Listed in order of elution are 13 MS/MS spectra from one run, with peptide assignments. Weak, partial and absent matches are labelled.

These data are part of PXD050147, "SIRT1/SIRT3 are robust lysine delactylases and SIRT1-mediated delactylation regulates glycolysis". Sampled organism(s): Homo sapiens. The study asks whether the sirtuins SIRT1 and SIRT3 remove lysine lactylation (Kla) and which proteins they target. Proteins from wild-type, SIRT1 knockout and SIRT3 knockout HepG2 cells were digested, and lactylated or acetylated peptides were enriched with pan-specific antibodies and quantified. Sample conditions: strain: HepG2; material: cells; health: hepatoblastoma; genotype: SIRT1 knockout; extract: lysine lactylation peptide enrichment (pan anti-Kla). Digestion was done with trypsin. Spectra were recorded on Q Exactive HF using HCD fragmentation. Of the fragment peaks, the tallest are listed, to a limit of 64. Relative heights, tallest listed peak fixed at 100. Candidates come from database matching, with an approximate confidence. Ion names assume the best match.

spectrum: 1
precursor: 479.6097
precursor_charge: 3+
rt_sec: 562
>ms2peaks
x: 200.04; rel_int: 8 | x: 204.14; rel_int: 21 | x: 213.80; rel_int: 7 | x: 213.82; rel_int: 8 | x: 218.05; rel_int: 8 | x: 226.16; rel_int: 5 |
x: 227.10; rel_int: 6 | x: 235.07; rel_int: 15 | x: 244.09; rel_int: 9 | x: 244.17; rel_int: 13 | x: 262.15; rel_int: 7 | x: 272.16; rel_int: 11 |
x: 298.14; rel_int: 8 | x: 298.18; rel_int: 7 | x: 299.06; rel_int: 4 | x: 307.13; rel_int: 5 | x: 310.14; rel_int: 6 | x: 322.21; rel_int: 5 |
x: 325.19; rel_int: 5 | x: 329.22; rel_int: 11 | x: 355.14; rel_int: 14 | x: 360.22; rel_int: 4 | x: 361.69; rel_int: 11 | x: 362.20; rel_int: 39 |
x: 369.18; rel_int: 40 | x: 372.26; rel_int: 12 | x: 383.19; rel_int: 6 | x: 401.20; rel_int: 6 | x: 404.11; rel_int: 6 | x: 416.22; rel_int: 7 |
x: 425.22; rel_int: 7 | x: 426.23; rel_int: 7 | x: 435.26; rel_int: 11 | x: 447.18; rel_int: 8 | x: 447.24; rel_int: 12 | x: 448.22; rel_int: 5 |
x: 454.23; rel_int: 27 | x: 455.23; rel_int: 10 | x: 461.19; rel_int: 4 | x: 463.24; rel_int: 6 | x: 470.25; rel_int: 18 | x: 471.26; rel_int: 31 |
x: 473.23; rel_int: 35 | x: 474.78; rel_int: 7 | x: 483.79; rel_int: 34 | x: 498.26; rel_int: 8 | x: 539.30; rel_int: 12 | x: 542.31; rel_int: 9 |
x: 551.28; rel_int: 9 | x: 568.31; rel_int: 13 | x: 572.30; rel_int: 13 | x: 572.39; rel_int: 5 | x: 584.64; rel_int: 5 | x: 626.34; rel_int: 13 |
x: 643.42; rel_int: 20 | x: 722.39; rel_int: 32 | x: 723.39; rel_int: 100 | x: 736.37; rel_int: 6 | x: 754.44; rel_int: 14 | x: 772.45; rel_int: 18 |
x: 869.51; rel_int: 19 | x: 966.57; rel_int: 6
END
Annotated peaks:
  244.17 y2
  372.26 y3
  572.39 y4
  643.42 y5
  322.21 y5^2
  772.45 y6
  869.51 y7
  435.26 y7^2
  966.57 y8
  483.79 y8^2
  471.26 b4
  568.31 b5
  226.16 y2-H2O
  754.44 y6-H2O
  474.78 y8-H2O^2
  539.30 y9-NH3^2
  325.19 b3-H2O
  454.23 b4-NH3
  551.28 b5-NH3
  298.14 int(PEA)
  383.19 int(EAK(lac)-H2O)
  401.20 int(EAK(lac))
  498.26 int(PEAK(lac))
Sequence: KVDQPPEAK(lac)KPK
Assignment confidence: 0.70
Next best: none

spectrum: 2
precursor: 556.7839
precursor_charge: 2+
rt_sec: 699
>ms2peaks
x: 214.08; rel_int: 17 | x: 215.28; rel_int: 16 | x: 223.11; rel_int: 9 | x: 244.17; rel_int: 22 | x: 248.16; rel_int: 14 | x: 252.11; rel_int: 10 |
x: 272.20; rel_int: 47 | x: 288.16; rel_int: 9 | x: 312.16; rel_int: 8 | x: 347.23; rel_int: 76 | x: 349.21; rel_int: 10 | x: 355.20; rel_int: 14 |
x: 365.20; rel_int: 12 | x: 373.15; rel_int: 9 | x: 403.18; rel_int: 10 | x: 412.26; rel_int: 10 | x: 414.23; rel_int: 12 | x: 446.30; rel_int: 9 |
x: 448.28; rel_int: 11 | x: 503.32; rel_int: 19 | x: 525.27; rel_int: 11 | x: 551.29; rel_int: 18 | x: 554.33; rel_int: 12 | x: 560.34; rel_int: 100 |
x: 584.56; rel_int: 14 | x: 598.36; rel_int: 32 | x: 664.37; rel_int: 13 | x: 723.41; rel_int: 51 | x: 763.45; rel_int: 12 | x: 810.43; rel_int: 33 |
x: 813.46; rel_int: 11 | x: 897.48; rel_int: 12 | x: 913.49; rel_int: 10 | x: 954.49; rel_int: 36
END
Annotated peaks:
  347.23 y2
  446.30 y3
  503.32 y4
  560.34 y5
  723.41 y6
  810.43 y7
  897.48 y8
  954.49 y9
  414.23 int(GGVK(lac))
Sequence: ASGSSYGGVK(lac)K
Assignment confidence: 0.70
Next best: ASGSSYGGVKK(lac) (prob. 0.20)
The site of the modification is ambiguous.

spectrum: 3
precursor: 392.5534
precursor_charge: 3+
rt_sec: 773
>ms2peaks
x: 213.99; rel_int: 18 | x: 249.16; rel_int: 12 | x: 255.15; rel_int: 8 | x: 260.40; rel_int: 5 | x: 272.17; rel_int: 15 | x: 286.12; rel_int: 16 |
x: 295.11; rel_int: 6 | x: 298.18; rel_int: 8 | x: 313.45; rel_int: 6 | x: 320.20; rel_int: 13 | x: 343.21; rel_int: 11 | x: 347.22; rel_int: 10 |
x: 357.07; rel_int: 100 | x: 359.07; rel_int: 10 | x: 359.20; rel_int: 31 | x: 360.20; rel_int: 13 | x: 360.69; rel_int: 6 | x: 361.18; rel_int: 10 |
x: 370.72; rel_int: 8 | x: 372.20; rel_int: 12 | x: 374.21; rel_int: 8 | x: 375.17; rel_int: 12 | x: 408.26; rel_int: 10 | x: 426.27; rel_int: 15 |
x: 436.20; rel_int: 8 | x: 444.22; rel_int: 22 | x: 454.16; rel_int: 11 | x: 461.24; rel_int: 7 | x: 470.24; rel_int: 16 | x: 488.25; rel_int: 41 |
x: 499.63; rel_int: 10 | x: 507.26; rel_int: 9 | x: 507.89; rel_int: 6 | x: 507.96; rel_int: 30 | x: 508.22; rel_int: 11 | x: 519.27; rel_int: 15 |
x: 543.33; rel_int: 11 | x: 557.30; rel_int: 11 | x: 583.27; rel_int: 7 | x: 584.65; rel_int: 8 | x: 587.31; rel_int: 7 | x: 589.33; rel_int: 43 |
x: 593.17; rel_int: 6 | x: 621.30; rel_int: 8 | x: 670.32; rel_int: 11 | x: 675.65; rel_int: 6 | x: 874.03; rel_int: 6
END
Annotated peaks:
  272.17 y2
  359.20 y3
  488.25 y4
  587.31 y5
  298.18 b2
  426.27 b3
  589.33 b4
  255.15 y2-NH3
  470.24 y4-H2O
  408.26 b3-H2O
Sequence: K(lac)PKYVESPR
Assignment confidence: 0.80
Next best: KPK(lac)YVESPR (prob. 0.10)
The site of the modification is ambiguous.

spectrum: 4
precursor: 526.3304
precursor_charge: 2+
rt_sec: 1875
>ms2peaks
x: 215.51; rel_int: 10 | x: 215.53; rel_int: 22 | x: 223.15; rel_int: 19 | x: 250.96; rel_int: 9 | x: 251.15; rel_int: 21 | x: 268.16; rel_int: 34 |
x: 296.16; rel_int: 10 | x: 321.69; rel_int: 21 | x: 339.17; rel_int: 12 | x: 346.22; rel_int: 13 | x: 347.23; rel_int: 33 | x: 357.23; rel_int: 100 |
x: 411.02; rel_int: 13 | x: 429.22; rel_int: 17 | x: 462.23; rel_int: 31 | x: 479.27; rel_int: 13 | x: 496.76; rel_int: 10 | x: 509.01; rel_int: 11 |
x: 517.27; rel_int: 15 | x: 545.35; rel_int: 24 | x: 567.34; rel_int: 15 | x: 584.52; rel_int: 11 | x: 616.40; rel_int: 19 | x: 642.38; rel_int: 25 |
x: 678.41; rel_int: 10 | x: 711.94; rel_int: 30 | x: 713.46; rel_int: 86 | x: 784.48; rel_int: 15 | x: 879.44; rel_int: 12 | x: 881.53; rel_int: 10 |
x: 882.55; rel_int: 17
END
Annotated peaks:
  347.23 y2
  616.40 y5
  713.46 y6
  357.23 y6^2
  784.48 y7
  881.53 y8
  268.16 b3
  567.34 int(PAVVK(lac))
Sequence: VAPAPAVVK(lac)K
Assignment confidence: 0.70
Next best: VAPAPAVVKK(lac) (prob. 0.20)
The site of the modification is ambiguous.

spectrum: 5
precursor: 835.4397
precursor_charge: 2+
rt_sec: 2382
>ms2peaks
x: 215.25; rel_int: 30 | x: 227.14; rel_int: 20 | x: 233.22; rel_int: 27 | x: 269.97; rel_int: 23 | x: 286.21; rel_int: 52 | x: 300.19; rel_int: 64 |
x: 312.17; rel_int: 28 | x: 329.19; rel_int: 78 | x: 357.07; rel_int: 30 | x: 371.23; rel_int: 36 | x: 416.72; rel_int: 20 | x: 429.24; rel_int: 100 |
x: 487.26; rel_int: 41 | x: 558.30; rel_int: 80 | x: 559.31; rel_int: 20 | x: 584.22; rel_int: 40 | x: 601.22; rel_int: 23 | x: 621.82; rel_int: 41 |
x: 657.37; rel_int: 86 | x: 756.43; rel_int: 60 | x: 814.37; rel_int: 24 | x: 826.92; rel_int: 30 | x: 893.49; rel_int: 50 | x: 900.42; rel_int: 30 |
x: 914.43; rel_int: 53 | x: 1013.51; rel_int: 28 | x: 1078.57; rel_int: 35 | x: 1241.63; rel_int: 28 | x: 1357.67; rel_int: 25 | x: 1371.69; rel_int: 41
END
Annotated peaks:
  329.19 y3
  487.26 y5
  558.30 y6
  657.37 y7
  756.43 y8
  893.49 y9
  1078.57 y11
  1241.63 y12
  429.24 b3
  914.43 b7
  312.17 y3-NH3
  286.21 a2
  826.92 prec-NH3^2
Sequence: K(lac)LDYGQHVVAGTPGR
Assignment confidence: 0.70
Next best: none

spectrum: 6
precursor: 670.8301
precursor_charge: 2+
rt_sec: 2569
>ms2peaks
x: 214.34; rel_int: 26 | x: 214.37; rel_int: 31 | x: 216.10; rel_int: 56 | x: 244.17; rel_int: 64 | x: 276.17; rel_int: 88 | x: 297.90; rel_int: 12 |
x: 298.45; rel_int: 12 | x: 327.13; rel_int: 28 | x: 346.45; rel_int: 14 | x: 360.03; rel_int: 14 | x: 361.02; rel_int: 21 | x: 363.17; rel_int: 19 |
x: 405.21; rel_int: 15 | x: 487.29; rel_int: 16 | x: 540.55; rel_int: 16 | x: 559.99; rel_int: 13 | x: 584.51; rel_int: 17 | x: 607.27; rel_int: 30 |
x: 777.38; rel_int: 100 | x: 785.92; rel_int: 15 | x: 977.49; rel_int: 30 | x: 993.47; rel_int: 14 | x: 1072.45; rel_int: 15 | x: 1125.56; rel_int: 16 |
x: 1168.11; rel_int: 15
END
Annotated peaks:
  276.17 y2
  607.27 y5
  777.38 y7
  977.49 y8
  216.10 b2
  363.17 b3
  405.21 int(FK(lac)G)
Sequence: TNFK(lac)GLSEDTR as its M+1 isotope
Assignment confidence: 0.90
Next best: none

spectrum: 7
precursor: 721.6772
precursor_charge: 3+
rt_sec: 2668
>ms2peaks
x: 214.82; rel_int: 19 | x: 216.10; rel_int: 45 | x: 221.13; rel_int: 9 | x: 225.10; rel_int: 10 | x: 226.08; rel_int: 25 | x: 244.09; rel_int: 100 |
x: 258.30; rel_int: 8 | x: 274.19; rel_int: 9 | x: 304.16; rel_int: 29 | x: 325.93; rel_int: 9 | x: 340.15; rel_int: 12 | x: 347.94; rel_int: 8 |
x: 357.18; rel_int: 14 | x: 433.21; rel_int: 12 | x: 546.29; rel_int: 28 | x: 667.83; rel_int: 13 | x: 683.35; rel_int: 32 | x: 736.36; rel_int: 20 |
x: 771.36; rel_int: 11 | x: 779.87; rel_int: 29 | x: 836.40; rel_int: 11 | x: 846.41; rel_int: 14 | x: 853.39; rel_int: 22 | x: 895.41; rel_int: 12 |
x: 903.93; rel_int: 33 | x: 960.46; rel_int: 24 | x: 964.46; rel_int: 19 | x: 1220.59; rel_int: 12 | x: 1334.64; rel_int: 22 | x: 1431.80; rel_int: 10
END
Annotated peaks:
  304.16 y2
  433.21 y3
  546.29 y4
  683.35 y5
  846.41 y6
  1220.59 y9
  1334.64 y10
  667.83 y10^2
  736.36 y11^2
  779.87 y12^2
  853.39 y13^2
  903.93 y14^2
  960.46 y15^2
  244.09 b2
  357.18 b3
  771.36 y12-NH3^2
  895.41 y14-NH3^2
  226.08 b2-H2O
  340.15 b3-NH3
  216.10 a2
  225.10 int(SH)
Sequence: NEITFSHNSSK(lac)YHLEER
Assignment confidence: 0.85
Next best: none

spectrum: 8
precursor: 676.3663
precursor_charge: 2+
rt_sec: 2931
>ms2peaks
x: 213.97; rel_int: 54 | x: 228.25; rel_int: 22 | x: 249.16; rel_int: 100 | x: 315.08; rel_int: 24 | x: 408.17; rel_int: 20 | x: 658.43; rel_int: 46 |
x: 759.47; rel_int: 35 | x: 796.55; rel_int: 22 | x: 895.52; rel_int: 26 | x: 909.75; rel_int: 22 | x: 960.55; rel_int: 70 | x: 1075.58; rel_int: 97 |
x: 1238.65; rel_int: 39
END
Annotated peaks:
  658.43 y5
  759.47 y6
  960.55 y8
  1075.58 y9
  1238.65 y10
  249.16 a2
Sequence: IYDSNTGK(lac)LIR
Assignment confidence: 0.90
Next best: none

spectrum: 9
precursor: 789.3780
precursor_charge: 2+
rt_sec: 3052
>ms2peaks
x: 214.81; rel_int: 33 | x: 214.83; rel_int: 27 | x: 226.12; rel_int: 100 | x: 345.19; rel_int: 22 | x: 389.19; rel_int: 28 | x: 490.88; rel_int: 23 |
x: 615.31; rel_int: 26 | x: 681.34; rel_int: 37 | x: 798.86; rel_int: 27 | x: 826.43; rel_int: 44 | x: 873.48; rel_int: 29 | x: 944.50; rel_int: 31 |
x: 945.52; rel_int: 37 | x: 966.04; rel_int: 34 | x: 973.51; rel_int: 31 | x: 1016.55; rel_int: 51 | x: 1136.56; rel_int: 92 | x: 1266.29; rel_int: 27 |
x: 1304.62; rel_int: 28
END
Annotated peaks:
  826.43 y7
  973.51 y8
  1136.56 y9
  681.34 y11^2
Sequence: SEPQYFSSAK(lac)YAK
Assignment confidence: 0.25
Next best: SEPQYFSSAKYAK(lac) (prob. 0.10)
The site of the modification is ambiguous.

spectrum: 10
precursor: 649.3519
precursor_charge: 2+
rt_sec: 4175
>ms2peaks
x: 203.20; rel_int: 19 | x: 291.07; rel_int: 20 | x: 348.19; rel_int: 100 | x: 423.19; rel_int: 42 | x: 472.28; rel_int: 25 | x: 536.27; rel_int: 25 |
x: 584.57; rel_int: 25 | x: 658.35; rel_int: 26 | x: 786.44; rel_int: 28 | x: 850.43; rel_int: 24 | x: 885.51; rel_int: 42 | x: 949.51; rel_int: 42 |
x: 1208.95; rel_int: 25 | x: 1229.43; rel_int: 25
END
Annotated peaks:
  423.19 y3
  536.27 y4
  850.43 y7
  949.51 y8
  348.19 b2
  472.28 y4-CH4SO
  786.44 y7-CH4SO
  885.51 y8-CH4SO
Sequence: FK(lac)VSQVIM(ox)EK as its M+1 isotope
Assignment confidence: 0.40
Next best: none

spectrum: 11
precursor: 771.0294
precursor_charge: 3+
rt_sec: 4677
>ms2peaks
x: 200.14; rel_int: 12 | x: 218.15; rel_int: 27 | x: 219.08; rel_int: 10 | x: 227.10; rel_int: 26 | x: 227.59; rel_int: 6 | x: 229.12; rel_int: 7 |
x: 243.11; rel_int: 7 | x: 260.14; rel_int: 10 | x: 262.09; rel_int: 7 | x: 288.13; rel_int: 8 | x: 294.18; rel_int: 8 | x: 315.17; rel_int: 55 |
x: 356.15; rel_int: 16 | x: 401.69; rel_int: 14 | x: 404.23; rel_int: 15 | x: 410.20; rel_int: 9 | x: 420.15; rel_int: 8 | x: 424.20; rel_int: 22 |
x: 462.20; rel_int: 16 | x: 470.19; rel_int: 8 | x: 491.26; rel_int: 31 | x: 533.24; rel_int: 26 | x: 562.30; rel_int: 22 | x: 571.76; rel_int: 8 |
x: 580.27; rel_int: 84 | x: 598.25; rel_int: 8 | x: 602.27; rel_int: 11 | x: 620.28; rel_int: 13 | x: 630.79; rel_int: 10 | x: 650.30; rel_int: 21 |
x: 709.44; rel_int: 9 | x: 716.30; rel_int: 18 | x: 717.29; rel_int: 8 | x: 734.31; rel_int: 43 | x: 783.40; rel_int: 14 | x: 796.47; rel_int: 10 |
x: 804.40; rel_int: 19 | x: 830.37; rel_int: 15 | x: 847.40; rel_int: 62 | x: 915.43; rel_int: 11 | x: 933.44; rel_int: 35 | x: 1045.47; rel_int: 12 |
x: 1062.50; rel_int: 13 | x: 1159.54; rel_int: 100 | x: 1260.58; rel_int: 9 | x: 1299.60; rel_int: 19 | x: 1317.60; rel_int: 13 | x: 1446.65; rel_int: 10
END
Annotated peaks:
  218.15 y2
  404.23 y3
  491.26 y4
  562.30 y5
  804.40 y7
  933.44 y8
  1062.50 y9
  1159.54 y10
  580.27 y10^2
  1260.58 y11
  630.79 y11^2
  1317.60 y12
  315.17 b2
  462.20 b3
  533.24 b4
  620.28 b5
  734.31 b6
  847.40 b7
  424.20 b7^2
  200.14 y2-H2O
  915.43 y8-H2O
  1045.47 y9-NH3
  571.76 y10-NH3^2
  1299.60 y12-H2O
  650.30 y12-H2O^2
  1446.65 y13-H2O
  602.27 b5-H2O
  716.30 b6-H2O
  717.29 b6-NH3
  783.40 b7-CH4SO
  830.37 b7-NH3
  219.08 int(M(ox)A)
  227.10 int(PE)
  243.11 int(NQ)
  356.15 int(PEE)
  420.15 int(M(ox)ASN)
  470.19 int(PEEN)
  598.25 int(PEENQ)
Sequence: NK(lac)M(ox)ASNIFGTPEENQASWAK
Assignment confidence: 0.70
Next best: none

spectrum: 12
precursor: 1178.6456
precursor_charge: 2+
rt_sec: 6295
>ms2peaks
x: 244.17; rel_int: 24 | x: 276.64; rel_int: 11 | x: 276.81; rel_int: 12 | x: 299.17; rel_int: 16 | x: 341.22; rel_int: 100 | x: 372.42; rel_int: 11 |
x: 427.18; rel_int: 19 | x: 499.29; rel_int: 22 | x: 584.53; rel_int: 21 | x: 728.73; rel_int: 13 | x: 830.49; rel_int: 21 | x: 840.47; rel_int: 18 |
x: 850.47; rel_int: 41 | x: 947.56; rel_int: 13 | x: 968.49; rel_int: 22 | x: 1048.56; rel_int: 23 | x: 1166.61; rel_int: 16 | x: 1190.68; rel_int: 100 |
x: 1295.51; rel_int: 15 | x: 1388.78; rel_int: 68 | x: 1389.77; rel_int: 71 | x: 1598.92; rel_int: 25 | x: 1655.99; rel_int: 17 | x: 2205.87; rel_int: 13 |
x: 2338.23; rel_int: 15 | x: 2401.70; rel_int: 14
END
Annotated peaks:
  244.17 y2
  341.22 y3
  840.47 y8
  1190.68 y12
  1388.78 y14
  1598.92 y16
  299.17 b3
  499.29 b4
  968.49 b9
  1166.61 b11
  1048.56 b21-NH3^2
  1389.77 y14 13C
Sequence: GLQK(lac)DSGPLPTPPGVSLLGEPPK
Assignment confidence: 0.40
Next best: none

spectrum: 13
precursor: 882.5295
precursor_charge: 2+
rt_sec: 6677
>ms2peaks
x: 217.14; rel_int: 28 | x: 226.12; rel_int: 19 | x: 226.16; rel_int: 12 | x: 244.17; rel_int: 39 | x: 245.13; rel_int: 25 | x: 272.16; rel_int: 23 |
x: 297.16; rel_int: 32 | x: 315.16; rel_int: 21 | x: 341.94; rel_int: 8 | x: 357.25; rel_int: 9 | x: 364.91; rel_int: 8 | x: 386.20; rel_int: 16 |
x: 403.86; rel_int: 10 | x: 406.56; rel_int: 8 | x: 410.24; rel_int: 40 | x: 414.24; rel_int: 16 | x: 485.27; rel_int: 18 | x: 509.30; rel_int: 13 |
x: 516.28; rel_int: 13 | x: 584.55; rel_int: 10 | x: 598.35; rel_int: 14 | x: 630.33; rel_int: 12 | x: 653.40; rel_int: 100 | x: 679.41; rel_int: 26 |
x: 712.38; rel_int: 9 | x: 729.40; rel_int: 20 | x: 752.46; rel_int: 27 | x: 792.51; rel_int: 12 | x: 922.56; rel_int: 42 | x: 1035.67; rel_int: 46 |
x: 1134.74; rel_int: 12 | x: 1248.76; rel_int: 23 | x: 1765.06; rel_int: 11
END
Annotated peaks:
  244.17 y2
  357.25 y3
  653.40 y6
  752.46 y7
  922.56 y9
  1035.67 y10
  1134.74 y11
  1248.76 y12
  245.13 b2
  516.28 b4
  630.33 b5
  729.40 b6
  226.16 y2-H2O
  712.38 b6-NH3
  217.14 a2
  226.12 int(PQ)
  272.16 int(AK(lac))
  297.16 int(PQA)
  315.16 int(K(lac)N)
  386.20 int(AK(lac)N)
  410.24 int(PQAL)
  414.24 int(K(lac)NV)
  485.27 int(AK(lac)NV)
Sequence: MIAK(lac)NVLGLVPQALPK
Assignment confidence: 0.90
Next best: none